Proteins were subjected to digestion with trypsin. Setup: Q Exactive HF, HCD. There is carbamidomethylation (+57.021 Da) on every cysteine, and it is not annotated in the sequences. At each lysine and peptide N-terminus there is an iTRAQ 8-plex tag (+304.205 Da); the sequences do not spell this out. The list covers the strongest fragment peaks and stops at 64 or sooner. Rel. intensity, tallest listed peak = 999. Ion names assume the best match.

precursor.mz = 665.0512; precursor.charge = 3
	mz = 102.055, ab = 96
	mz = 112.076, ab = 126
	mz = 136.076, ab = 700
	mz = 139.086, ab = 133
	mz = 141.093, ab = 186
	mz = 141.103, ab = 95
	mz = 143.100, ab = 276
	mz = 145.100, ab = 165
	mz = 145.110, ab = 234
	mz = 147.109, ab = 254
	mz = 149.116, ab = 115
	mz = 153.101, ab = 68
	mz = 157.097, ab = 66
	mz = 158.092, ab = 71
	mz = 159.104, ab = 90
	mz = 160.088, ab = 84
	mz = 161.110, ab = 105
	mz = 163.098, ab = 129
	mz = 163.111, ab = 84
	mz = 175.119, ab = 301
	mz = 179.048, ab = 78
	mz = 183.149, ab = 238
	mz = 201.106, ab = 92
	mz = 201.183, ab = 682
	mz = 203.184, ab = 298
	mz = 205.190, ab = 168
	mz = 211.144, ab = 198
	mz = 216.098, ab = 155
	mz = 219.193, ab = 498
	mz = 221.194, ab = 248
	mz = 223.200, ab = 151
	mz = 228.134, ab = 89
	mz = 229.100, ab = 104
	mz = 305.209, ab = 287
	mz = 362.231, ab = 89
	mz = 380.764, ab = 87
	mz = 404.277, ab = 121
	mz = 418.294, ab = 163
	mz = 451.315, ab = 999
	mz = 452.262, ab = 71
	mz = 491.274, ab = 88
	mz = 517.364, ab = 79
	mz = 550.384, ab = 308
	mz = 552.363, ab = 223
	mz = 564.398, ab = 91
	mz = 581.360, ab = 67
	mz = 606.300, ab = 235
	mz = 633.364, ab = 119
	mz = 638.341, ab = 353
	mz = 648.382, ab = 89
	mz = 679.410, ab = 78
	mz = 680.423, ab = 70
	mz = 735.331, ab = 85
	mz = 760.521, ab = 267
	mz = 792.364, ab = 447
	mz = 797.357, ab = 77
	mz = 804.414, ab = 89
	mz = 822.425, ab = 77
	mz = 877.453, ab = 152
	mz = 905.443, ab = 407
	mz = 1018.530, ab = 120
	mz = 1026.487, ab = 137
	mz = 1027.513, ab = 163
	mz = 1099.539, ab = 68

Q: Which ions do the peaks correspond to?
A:
mz,ion
451.315,y1
550.384,y2
760.521,y4
380.764,y4++
362.231,b1
491.274,b2
606.300,b3
792.364,b5
905.443,b6
1018.530,b7
877.453,a6
102.055,immonium E
305.209,intact tag

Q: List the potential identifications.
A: GEDEGLLNTPLVK
Conf.: 0.99

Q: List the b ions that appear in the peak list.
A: b1, b2, b3, b5, b6 and b7.

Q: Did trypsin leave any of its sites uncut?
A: The peptide contains none.

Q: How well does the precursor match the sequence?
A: Calculated m/z: 665.0524; error: -1.8 ppm.

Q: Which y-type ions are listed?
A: y1, y2 and y4.